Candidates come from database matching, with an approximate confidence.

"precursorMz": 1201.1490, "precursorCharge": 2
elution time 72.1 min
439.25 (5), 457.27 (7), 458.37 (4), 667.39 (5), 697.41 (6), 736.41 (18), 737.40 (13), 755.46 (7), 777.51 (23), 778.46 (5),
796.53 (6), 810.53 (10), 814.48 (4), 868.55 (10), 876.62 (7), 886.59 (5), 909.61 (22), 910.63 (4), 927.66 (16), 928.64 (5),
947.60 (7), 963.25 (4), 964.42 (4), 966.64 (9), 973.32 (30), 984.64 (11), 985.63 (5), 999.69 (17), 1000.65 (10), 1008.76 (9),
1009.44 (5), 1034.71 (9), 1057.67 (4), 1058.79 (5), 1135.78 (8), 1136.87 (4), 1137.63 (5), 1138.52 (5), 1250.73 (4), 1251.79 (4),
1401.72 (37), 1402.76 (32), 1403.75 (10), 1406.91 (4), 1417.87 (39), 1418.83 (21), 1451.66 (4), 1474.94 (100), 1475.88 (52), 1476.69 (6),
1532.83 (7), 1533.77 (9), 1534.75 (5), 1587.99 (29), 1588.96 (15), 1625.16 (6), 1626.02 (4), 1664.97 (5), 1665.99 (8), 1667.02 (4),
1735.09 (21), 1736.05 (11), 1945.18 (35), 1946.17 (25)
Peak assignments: y7 (777.51); y8 +V (876.62); y9 +A (947.60); y10 +S (1034.71); y11 +T (1135.78); y14 +PNA (1417.87); y15 +G (1474.94); y16 +L (1587.99); y17 +F (1735.09); y19 +PI (1945.18); y19^2 (973.32); y20^2 +A (1008.76); b6 (457.27); b8 +PI (667.39); b9 +F (814.48); b10 +L (927.66); b11 +G (984.64); b18 (1625.16); y20-H2O^2 (999.69); b6-H2O (439.25); b9-H2O (796.53); b10-H2O (909.61); b11-H2O (966.64); y7 isotope (778.46); b10 isotope (928.64); b11 isotope (985.63); y11 isotope (1136.87); y14 isotope (1418.83); y15 isotope (1475.88); y16 isotope (1588.96); b18 isotope (1626.02); y17 isotope (1736.05); y19 isotope (1946.17)
Top hit: AGGVTAPIFLGPNATSAVSTMALVR (99%)
Mods: none
Elemental formula: C106H177N29O32S
Monoisotopic mass: 2400.2835 Da

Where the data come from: Organism: Cutibacterium granulosum DSM 20700. Proteolytic enzyme: trypsin. The spectra come from Orbitrap Fusion Lumos, and fragmentation was by CID. Fragment masses are of low resolution, good to about 0.5 m/z.